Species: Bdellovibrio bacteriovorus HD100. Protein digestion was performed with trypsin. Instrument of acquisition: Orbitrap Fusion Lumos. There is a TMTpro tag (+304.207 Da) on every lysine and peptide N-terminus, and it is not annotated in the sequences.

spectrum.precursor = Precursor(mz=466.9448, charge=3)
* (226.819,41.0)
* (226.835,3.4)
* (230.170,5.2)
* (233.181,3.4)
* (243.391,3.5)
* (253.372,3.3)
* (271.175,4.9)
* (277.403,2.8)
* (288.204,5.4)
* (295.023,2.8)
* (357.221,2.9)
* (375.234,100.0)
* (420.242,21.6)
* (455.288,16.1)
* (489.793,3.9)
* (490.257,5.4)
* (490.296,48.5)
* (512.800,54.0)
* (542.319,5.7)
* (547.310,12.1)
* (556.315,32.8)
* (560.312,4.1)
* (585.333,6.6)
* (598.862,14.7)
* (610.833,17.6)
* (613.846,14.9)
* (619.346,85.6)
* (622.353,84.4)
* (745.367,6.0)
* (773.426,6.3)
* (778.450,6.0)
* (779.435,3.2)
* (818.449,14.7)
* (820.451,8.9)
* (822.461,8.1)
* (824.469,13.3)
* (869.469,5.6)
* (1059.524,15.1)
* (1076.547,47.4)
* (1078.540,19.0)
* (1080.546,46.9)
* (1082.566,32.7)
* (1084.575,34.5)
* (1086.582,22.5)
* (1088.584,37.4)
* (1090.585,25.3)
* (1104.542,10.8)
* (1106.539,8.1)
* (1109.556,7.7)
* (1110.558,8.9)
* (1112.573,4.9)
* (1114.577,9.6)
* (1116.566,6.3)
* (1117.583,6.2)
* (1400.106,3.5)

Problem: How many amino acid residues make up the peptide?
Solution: The peptide is 7 residues long.

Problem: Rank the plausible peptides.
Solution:
#1 DGKDSLR (highly likely)

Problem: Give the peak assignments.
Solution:
ion	m/z
y2-NH3	271.175
y2	288.204
y3-H2O	357.221
y3	375.234
b1	420.242
b3^2	455.288
y4	490.257
y6^2	490.296
b4^2	512.800
b5-H2O^2	547.310
b5^2	556.315

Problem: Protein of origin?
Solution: Flagellar protein FliL (fliL, Q6MI45), residues 203 to 209.

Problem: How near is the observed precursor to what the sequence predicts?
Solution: We calculate m/z 466.9447, so the error is +0.1 ppm.